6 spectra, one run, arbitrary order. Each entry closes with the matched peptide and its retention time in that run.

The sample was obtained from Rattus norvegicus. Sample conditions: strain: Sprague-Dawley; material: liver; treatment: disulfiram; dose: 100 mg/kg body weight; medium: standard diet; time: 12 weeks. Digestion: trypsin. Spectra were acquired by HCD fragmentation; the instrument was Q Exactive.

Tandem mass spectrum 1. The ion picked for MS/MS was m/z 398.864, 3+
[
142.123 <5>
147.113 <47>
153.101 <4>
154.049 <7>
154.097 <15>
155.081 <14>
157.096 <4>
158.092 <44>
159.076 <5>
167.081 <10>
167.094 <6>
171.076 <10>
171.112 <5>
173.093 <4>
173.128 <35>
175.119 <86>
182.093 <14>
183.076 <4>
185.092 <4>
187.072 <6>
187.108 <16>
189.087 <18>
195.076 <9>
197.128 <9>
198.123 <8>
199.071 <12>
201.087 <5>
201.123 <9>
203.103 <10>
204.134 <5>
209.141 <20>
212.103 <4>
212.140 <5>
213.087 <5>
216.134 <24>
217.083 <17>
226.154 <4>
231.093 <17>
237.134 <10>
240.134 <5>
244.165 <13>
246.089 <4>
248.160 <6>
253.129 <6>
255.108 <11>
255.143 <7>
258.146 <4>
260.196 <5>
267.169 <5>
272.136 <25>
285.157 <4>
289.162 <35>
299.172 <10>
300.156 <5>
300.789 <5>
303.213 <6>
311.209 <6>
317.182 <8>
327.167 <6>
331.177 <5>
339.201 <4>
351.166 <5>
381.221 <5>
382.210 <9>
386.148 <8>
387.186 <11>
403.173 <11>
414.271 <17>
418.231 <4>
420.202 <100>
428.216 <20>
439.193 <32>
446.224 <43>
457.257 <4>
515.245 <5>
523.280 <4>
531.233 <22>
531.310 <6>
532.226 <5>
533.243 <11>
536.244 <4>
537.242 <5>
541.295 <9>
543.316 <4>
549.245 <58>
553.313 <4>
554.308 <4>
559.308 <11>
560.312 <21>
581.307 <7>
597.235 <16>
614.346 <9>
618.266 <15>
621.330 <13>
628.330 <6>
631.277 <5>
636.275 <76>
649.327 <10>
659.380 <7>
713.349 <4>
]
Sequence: SKTEISEMNR
Confidence: 99%
Peak identities: y3 420.202; y1 175.119; y5 636.275; y4 549.245; y1-NH3 158.092; b4 446.224; y2 289.162; internal IS-CO 173.128; y2-NH3 272.136; b2 216.134; y4-H2O 531.233; b4-H2O 428.216; internal SE-CO 189.087; internal SE 217.083; y5-H2O 618.266; internal SE-H2O 199.071; y3-NH3 403.173; b5 559.308; b3-H2O 299.172; b5-H2O 541.295; internal IS 201.123; b3 317.182; b2-H2O 198.123; a5 531.310; b6-H2O 628.330; b3-NH3 300.156; a4 418.231; internal MN 246.089
RT (min): 31.2

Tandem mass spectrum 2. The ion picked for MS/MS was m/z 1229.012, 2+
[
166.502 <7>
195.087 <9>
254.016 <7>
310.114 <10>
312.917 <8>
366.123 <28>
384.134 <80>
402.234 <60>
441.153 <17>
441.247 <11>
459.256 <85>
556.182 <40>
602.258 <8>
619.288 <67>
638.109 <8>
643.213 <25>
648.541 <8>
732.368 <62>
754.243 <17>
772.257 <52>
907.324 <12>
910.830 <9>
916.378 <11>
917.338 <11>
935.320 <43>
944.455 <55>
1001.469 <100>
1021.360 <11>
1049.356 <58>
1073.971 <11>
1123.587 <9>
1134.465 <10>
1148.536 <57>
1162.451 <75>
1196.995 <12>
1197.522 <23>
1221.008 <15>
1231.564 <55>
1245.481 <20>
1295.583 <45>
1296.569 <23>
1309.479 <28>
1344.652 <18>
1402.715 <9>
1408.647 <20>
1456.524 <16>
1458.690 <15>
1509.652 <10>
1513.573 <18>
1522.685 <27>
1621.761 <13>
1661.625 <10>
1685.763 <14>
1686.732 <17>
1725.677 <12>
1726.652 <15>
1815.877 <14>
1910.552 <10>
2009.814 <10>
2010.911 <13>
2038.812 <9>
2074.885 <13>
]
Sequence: DMHGDSEYNIM[+15.9949]FGPDIC[+57.0215]GPGTK
Confidence: 99%
Peak identities: y10 1001.469; y5 459.256; b3 384.134; b10 1162.451; y6 619.288; y7 732.368; y4 402.234; b9 1049.356; y11 1148.536; y9 944.455; b7 772.257; y12 1295.583; b8 935.320; b5 556.182; b3-H2O 366.123; b11 1309.479; y14 1522.685; b6 643.213; y13 1408.647; b11-CH4SO 1245.481; b13 1513.573; y13-CH4SO 1344.652; b7-H2O 754.243; b4 441.153; y15 1685.763; y15-CH4SO 1621.761; a8 907.324; y5-H2O 441.247; a9 1021.360; internal HGD 310.114; internal HG 195.087; y6-NH3 602.258
RT (min): 103.2

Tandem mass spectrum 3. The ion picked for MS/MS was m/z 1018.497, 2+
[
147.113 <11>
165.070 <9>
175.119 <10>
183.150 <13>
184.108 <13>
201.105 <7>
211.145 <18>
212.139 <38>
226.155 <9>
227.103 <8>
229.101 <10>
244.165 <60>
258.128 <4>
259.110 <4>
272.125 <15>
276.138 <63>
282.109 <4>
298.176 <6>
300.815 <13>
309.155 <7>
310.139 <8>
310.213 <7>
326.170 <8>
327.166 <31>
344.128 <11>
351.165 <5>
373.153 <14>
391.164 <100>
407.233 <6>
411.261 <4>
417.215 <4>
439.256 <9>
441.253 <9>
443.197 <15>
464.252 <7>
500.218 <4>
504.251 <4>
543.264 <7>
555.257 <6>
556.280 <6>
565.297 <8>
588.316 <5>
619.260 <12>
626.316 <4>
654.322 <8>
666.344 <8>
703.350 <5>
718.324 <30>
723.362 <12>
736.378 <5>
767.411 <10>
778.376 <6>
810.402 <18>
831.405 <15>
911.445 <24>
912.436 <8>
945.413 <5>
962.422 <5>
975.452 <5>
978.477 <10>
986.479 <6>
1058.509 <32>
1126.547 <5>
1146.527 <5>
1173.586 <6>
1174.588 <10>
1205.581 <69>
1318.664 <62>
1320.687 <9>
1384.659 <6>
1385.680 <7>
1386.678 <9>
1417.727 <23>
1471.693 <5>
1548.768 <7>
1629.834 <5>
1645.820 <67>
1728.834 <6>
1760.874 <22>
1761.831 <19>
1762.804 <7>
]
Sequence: M[+15.9949]KDPMVIFFTSGTTGYPK
Confidence: 99%
Peak identities: b3 391.164; y11 1205.581; y15 1645.820; b2 276.138; y12 1318.664; y2 244.165; b2-CH4SO 212.139; y10 1058.509; b3-CH4SO 327.166; b6 718.324; y9 911.445; y13 1417.727; y16 1760.874; y8 810.402; b7 831.405; internal DPMV 443.197; b3-H2O 373.153; y7 723.362; b5 619.260; internal DPM 344.128; y1 147.113; b8 978.477; internal PM 229.101; b7-CH4SO 767.411; y2-H2O 226.155; internal PMVI 441.253; b6-CH4SO 654.322; y6 666.344; y5 565.297; internal PM-CO 201.105; y14 1548.768; y4 464.252; y3 407.233; b5-CH4SO 555.257; b16-CH4SO 1728.834; b14-NH3^2 778.376; b13 1471.693; internal PMVIF 588.316; b2-H2O 258.128; b2-NH3 259.110
RT (min): 119.3

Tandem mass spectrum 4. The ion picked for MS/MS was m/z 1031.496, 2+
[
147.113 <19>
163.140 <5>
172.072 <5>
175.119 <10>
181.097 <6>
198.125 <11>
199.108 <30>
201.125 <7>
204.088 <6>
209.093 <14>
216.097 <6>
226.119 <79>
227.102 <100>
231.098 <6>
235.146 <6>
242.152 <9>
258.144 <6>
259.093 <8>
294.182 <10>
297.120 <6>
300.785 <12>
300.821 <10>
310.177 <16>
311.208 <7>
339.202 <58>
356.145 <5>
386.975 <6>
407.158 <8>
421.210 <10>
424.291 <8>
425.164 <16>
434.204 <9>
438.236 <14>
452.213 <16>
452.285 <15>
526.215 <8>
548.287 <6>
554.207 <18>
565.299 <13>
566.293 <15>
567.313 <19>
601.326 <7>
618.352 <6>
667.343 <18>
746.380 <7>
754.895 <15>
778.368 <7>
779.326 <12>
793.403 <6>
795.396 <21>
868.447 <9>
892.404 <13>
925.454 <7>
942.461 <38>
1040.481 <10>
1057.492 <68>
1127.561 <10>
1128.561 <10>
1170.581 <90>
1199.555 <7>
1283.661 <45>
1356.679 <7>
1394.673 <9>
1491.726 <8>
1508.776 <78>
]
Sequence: [-17.0265]-QSEPEPQILDFQTQQYK
Confidence: 98%
Peak identities: internal EP 227.102; y9 1170.581; internal PQ 226.119; y12 1508.776; y8 1057.492; internal PQI 339.202; y10 1283.661; y7 942.461; internal EP-CO 199.108; y6 795.396; internal PQILD 567.313; y1 147.113; y5 667.343; b5 554.207; y2 310.177; b4 425.164; internal PEPQ 452.213; y12^2 754.895; internal PQIL 452.285; y4 566.293; y3 438.236; internal EP-H2O 209.093; internal PEPQI 565.299; b8 892.404; b7 779.326; internal PQ-CO 198.125; y8-NH3 1040.481; y3-NH3 421.210; y11-NH3 1394.673; internal QI 242.152; y12-NH3 1491.726; b4-H2O 407.158; a5 526.215; y7-NH3 925.454; y6-NH3 778.368; y12-NH3^2 746.380; y4-H2O 548.287; internal EPE 356.145
RT (min): 121.4

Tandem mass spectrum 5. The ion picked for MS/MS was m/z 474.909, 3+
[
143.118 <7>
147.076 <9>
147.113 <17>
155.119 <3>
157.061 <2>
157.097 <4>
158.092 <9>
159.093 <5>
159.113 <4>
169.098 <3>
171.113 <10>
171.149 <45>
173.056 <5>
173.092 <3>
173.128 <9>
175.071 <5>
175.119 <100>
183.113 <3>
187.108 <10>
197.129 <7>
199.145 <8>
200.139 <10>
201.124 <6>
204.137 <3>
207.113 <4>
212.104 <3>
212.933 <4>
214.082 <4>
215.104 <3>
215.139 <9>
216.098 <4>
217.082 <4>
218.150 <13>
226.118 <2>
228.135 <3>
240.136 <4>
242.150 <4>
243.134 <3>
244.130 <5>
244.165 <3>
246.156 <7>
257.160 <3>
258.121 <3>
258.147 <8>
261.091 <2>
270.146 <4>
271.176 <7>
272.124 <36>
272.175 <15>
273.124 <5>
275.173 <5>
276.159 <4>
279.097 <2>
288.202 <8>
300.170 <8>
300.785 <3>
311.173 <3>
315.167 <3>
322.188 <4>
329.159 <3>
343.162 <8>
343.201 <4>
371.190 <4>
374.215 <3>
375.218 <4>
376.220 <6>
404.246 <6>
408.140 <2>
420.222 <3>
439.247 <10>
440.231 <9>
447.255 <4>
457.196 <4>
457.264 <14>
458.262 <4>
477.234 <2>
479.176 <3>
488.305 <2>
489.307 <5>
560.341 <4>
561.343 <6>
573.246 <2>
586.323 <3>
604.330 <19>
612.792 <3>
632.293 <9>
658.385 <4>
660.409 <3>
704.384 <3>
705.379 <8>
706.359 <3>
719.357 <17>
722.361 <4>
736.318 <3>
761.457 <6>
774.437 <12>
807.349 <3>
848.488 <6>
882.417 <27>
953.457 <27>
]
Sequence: VVGDVAYDEAKEK
Confidence: 99%
Peak identities: a2 171.149; internal VGD 272.124; y7 882.417; y8 953.457; y5 604.330; y6 719.357; y1 147.113; internal GDVA 343.162; y2-H2O 258.147; b2 199.145; y3 404.246; b4 371.190; y2 276.159; y4-NH3 458.262; y11^2 612.792; internal AYDE 479.176; y5-H2O 586.323; y8^2 477.234; internal YDE 408.140
RT (min): 46.3

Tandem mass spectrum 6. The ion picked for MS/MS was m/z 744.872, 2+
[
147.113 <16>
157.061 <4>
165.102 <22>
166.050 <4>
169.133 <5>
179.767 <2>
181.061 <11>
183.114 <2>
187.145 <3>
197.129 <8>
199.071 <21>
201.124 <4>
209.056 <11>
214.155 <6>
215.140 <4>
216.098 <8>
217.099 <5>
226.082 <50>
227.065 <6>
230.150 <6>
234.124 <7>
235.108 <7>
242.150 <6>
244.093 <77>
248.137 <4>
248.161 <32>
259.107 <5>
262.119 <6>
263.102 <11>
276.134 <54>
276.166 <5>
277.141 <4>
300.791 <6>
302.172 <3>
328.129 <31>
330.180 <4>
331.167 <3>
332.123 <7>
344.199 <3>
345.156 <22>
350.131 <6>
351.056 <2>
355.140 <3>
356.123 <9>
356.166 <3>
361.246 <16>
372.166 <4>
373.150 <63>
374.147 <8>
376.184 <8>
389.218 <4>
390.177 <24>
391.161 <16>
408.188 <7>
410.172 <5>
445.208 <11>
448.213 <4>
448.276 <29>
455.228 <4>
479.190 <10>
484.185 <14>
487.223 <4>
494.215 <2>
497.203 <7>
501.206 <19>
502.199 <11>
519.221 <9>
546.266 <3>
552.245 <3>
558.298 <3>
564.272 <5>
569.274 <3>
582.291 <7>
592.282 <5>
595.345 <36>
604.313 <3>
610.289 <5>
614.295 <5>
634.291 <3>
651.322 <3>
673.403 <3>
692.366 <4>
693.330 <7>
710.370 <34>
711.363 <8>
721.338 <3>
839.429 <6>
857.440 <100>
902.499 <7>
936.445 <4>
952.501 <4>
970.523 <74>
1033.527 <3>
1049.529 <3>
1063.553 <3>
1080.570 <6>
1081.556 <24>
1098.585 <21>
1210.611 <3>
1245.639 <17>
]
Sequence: ENFQIFDFSLTK
Confidence: 99%
Peak identities: y7 857.440; b2 244.093; y8 970.523; b3-H2O 373.150; internal FQ 276.134; b2-H2O 226.082; y5 595.345; y6 710.370; y2 248.161; y4 448.276; y9-NH3 1081.556; internal NFQ 390.177; y9 1098.585; b4-H2O 501.206; y1 147.113; b3 391.161; y3 361.246; internal FD 263.102; b4 519.221; internal IFD 376.184; a2 216.098; internal LT-H2O 197.129; internal NF-CO 234.124; internal FS 235.108; internal FDFS 497.203; y2-H2O 230.150; internal QI 242.150; b2-NH3 227.065; y7-H2O 839.429; internal QI-CO 214.155; y9-H2O 1080.570; internal NF 262.119; internal FS-H2O 217.099; b5-H2O 614.295; internal FDF 410.172; internal SL 201.124; internal LT 215.140; internal FQI 389.218; y6-H2O 692.366; internal LT-CO 187.145; internal SLT 302.172; internal SL-H2O 183.114
RT (min): 135.0